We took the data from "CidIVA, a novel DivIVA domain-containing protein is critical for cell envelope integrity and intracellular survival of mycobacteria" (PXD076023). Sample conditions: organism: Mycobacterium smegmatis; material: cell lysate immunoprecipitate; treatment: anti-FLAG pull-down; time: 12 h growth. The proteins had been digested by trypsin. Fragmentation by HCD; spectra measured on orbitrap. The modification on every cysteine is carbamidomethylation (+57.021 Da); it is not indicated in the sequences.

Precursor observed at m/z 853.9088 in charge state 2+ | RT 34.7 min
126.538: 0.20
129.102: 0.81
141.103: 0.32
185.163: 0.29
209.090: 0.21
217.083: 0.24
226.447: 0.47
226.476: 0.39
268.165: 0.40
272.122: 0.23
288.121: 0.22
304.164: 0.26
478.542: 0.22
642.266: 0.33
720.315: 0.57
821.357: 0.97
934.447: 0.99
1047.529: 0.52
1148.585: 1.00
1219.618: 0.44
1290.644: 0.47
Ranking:
* TDAEAATLITSDVDER - very high, 99%
Molecular formula: C69H115N19O31; Calculated mass: 1705.8006 Da; Matched intensity: 65%; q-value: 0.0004; Observed mass: 1705.803 Da; Residues the ladder does not order: T1-D2, S11-D14, E15-R16
Explained peaks: 304.164 = y2, 720.315 = y6, 821.357 = y7, 934.447 = y8, 1047.529 = y9, 1148.585 = y10, 1219.618 = y11, 1290.644 = y12, 217.083 = b2, 288.121 = b3, 642.266 = b7-H2O, 272.122 = internal AEA